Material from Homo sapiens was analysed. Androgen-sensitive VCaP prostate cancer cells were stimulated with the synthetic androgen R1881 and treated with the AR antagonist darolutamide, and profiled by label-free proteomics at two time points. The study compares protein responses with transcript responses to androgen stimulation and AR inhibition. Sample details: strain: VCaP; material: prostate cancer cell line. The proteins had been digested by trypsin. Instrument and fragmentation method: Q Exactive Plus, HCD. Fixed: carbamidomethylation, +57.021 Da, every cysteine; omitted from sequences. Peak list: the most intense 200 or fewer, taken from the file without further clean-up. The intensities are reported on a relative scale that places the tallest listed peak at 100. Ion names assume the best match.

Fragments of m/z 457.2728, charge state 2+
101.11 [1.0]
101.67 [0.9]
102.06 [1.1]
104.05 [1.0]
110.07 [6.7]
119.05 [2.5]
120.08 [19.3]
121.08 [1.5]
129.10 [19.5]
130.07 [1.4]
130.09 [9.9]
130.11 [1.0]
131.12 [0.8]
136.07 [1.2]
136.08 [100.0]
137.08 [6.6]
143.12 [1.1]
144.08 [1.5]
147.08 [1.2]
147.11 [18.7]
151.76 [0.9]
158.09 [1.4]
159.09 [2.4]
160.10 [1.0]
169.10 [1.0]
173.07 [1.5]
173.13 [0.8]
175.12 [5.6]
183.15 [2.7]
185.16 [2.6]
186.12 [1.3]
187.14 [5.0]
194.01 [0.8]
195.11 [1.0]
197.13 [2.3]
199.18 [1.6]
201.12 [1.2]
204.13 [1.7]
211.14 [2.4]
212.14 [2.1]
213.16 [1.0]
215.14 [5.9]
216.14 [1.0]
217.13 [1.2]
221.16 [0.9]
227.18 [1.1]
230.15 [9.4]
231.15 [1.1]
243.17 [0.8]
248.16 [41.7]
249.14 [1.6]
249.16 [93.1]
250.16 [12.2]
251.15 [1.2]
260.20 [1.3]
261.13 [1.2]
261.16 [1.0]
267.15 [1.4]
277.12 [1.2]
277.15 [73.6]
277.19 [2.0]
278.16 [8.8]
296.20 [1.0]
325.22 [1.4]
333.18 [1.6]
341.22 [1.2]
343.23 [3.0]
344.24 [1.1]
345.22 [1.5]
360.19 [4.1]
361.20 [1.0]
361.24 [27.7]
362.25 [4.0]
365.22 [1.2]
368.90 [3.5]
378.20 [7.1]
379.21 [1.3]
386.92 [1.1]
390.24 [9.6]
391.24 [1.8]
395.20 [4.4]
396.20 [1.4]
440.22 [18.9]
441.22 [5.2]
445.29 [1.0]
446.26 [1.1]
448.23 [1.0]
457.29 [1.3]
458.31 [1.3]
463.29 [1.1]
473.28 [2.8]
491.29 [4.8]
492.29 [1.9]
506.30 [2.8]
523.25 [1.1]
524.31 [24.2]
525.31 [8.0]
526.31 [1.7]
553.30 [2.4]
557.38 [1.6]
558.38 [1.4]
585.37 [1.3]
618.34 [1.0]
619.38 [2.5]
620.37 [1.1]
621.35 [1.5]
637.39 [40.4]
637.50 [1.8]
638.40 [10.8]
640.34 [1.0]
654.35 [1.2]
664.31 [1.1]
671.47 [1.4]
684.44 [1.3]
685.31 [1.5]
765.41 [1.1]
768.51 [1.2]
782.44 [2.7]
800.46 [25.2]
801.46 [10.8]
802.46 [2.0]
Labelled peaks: imm K (101.11), y1-H2O (129.10), y1-NH3 (130.09), y1-H2O M+1 (130.11), imm Y (136.08), imm Y M+1 (137.08), y1 (147.11), int(LT-CO) (187.14), int(LT-H2O) (197.13), int(LT) (215.14), int(LT) M+1 (216.14), y2-H2O (230.15), y2-H2O M+1 (231.15), y2 (248.16), a2 (249.16), a2 M+1 (250.16), b2 (277.15), b2 M+1 (278.16), y3-H2O (343.23), y3-H2O M+1 (344.24), int(YLT-H2O) (360.19), int(YLT-H2O) M+1 (361.20), y3 (361.24), y3 M+1 (362.25), int(YLT) (378.20), int(YLT) M+1 (379.21), b3 (390.24), b3 M+1 (391.24), int(YLY) (440.22), int(YLY) M+1 (441.22), int(LYLT) (491.29), int(LYLT) M+1 (492.29), y4-H2O (506.30), y4 (524.31), a4 (525.31), a4 M+1 (526.31), b4 (553.30), y5-H2O (619.38), y5-NH3 (620.37), y5 (637.39), y5 M+1 (638.40), y6-H2O (782.44), y6 (800.46), y6 M+1 (801.46), y6 M+2 (802.46)
Likeliest peptide: IYLYLTK
Assignment confidence: 90%
Next best: none
PTMs: none | Calculated monoisotopic mass: 912.5321 Da | Neutral mass: 912.531 Da